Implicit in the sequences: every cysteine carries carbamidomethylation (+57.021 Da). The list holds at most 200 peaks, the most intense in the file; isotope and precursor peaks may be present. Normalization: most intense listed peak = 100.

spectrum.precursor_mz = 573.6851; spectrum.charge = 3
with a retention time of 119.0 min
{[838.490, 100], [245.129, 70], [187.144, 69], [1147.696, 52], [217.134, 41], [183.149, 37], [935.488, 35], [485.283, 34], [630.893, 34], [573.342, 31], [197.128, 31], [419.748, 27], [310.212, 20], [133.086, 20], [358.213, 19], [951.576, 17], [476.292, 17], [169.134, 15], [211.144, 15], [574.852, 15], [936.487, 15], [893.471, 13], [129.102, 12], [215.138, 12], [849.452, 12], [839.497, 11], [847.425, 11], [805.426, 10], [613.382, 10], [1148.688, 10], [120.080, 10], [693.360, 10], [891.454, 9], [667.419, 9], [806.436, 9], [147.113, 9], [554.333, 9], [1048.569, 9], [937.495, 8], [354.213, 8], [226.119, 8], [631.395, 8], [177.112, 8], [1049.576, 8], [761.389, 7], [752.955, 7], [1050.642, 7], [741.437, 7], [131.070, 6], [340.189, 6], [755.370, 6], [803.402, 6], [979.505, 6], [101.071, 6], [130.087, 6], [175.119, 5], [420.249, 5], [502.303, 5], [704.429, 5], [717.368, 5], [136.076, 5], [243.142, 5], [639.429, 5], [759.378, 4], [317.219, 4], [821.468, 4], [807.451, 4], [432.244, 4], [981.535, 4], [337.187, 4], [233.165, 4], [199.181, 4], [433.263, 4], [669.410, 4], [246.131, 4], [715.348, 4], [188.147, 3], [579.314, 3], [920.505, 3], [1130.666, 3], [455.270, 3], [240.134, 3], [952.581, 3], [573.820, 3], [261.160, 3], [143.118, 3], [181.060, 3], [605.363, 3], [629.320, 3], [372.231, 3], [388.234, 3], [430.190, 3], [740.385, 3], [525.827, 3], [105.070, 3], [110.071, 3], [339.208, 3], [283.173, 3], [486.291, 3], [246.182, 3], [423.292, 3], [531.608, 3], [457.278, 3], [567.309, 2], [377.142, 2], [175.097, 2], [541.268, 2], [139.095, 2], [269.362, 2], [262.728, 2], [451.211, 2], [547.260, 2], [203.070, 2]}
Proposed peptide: TIPFLPVLPQKPGGVR
Assignment confidence: good
Mass error: +5.3 ppm; Protein match: Succinate dehydrogenase [ubiquinone] cytochrome b small subunit, mitochondrial (SDH4, P37298); Position in protein: 33-48; Observed mass: 1718.033 Da; Specificity: one end was not made by the enzyme; Residues whose order the peaks leave open: T1-I2, G13-V15
Annotated peaks:
101.07,immonium Q
120.08,immonium F
175.12,y1
183.15,int IP-CO
187.14,a2
188.15,a2 isotope
197.13,b2-H2O
211.14,int IP
215.14,b2
217.13,int PF-CO
226.12,int PQ
233.17,int FL-CO
243.14,y5^2
245.13,int PF
246.13,int PF isotope
261.16,int FL
310.21,int LPV
354.21,int PQK
358.21,int IPF
388.23,y4
419.75,y8^2
420.25,y8^2 isotope
457.28,int FLPV
476.29,y9^2
485.28,y5
502.30,y14^3
525.83,y10^2
554.33,b5-H2O
613.38,y6
630.89,y12^2
631.40,y12^2 isotope
667.42,int PFLPVL
704.43,y13^2
741.44,y7
752.96,y14^2
821.47,y8-NH3
838.49,y8
839.50,y8 isotope
951.58,y9
952.58,y9 isotope
1050.64,y10
1130.67,y11-NH3
1147.70,y11

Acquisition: The sample analysed here came from Saccharomyces cerevisiae. Conditions of this sample: material: mitochondria. The digest was prepared with trypsin. Which instrument? Orbitrap Exploris 480.